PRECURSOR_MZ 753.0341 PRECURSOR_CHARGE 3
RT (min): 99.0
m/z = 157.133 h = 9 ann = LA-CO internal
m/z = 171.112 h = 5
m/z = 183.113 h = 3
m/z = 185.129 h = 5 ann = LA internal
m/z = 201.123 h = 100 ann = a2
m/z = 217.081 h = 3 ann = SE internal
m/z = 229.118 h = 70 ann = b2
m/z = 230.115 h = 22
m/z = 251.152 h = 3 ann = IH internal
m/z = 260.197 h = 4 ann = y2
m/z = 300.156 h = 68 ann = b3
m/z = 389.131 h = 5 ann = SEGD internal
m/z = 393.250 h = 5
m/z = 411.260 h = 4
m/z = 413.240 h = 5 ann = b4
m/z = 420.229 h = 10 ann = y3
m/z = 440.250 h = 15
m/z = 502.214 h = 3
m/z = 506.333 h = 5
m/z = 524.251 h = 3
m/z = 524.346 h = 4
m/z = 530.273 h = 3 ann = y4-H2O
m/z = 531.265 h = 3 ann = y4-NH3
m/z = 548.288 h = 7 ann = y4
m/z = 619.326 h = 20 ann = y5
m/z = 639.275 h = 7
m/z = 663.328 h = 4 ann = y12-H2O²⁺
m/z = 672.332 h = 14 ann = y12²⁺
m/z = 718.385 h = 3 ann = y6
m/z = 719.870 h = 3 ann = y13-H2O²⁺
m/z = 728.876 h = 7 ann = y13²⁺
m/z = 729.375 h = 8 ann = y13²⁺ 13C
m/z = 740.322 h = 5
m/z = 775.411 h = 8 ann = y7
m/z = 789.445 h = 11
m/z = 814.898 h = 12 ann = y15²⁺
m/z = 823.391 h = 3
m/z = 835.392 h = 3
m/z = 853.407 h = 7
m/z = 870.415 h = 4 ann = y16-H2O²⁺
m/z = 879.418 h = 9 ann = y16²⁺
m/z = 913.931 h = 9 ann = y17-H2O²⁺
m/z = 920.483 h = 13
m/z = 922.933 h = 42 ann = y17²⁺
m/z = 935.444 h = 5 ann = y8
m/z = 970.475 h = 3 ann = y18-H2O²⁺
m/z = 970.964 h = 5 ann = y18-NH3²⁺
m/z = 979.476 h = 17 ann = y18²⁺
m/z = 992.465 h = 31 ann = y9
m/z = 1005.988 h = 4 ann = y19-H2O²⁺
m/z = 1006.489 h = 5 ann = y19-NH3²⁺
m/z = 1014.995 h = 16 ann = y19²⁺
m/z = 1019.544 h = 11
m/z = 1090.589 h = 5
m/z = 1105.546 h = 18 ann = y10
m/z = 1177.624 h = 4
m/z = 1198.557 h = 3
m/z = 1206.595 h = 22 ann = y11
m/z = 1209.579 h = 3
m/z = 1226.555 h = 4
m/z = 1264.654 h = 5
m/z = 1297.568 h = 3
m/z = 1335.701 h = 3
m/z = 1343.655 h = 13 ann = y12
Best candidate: DLALSEGDIHTLGC[Carbamidomethyl]GVAQC[Carbamidomethyl]LK (99%)
Modified residues: carbamidomethylation on C14 and carbamidomethylation on C19; Calculated monoisotopic mass: 2256.0879 Da; Bonds covered: 17 of 20; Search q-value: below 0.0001; Protein match: Integrin alpha-V (ITGAV, P06756); Residues: 891-911; Neutral mass: 2256.080 Da; Order not shown by the fragments: D1-L2, G7-D8, L20-K21
Further peaks fit a co-eluting peptide: VAASSAVMGLIETTR/2 at m/z 753.40, with b2 171.11, y7 789.45, y8 920.48, y10 1090.59, y11 1177.62, y12 1264.65, y13 1335.70

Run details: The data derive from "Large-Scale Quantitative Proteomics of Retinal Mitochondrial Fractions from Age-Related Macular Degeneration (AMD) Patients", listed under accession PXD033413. Sample species: Homo sapiens. Conditions of this sample: material: retinal pigment epithelium, organelle-enriched fraction; clinical group: no AMD (Minnesota Grading System stage 1). Protease: trypsin. Instrument | Orbitrap Fusion Lumos.